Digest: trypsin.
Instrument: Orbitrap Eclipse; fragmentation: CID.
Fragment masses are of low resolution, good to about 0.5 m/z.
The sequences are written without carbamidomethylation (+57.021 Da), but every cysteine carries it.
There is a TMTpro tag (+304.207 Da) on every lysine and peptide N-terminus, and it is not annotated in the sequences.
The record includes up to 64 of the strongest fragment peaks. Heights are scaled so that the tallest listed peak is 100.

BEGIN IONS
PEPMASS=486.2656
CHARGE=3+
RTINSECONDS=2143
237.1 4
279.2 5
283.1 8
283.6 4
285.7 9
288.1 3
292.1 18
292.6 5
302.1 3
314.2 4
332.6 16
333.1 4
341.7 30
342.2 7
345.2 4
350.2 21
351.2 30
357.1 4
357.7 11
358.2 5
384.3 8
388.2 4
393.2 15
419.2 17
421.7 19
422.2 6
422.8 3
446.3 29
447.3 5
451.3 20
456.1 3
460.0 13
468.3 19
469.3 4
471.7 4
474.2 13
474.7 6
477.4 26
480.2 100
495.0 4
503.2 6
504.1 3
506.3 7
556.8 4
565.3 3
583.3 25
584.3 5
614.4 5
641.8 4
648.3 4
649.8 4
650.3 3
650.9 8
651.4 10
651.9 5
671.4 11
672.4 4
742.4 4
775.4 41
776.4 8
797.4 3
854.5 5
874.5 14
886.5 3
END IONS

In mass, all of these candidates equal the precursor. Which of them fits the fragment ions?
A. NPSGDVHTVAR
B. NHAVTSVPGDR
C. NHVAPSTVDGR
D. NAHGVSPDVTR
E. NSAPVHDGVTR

Answer: A
Ion matches (b and y): 14 for A, 6 for B, 7 for C, 4 for D and 5 for E.

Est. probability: 99%
Identified fragments: 345.2 (y3), 446.3 (y4), 583.3 (y5), 292.1 (y5^2+), 341.7 (y6^2+), 797.4 (y7), 854.5 (y8), 285.7 (y8^3+), 419.2 (b1), 775.4 (b5), 388.2 (b5^2+), 874.5 (b6), 506.3 (b7^2+), 556.8 (b8^2+), 283.1 (y5-18^2+), 332.6 (y6-18^2+), 480.2 (p-18^3+), 447.3 (y4 M+1), 584.3 (y5 M+1), 776.4 (b5 M+1)